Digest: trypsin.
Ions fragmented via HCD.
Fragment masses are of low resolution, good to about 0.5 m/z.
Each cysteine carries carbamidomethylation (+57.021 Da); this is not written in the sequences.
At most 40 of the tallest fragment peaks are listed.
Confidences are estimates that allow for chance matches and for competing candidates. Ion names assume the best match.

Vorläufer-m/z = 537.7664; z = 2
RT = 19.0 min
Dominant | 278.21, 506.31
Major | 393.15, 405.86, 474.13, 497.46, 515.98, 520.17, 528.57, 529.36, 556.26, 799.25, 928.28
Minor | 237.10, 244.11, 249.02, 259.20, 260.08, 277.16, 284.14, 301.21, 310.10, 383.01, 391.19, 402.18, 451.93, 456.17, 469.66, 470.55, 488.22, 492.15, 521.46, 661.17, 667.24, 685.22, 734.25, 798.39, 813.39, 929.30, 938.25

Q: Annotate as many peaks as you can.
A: 284.14 is y2, 383.01 is y3, 813.39 is y7, 391.19 is b3, 492.15 is b4, 928.28 is b8, 244.11 is b2-H2O, 474.13 is b4-H2O, 528.57 is precursor-H2O^2+, 929.30 is b8 13C

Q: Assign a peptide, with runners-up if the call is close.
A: M(ox)NETLSVHK
Conf.: 99%
Competing matches: none

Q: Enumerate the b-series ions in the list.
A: b3, b4 and b8.

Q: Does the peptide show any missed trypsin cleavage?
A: No site was missed.

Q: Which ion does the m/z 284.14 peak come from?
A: The peak at m/z 284.14 is the ion y2, which here means the last 2 residues (HK), charge 1+.

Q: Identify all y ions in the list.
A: y2, y3 and y7.